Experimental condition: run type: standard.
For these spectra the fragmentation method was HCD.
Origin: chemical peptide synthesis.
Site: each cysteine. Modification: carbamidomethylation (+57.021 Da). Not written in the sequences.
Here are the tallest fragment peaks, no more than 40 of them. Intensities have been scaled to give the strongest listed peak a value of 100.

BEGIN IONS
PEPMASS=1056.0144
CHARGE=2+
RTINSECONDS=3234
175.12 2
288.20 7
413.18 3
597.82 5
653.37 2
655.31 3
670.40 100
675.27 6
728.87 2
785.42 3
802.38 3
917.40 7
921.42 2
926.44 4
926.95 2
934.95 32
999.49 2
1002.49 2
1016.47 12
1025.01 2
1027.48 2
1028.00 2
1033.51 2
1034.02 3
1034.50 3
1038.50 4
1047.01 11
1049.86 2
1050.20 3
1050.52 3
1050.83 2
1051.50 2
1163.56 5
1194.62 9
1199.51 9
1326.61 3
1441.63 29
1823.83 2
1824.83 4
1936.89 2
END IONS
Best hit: IEPWEFDVFYDPRELR
Conf.: 0.99
Close rivals: none close
Modifications: none; Elemental formula: C100H139N23O28; Calculated monoisotopic mass: 2110.0160 Da; Precursor mass error: -0.8 ppm; Intensity explained: 85%; Bonds covered: 11 of 15; Order taken from the database: P3-E5, P12-E14
Fragment matches:
- 670.40: y5+
- 934.95: y14++
- 1441.63: b11+
- 1016.47: b8+
- 1047.01: prec-H2O++
- 1194.62: y9+
- 917.40: b7+
- 288.20: y2+
- 675.27: int. PWEFD
- 597.82: y9++
- 1163.56: b9+
- 926.44: y14-NH3++
- 1824.83: b14+ isotope
- 802.38: b6+
- 655.31: b5+
- 785.42: y6+
- 1326.61: b10+
- 413.18: int. EPW
- 728.87: y11++
- 1823.83: b14+
- 175.12: y1+
- 999.49: y15++
- 653.37: y5-NH3+
- 1936.89: b15+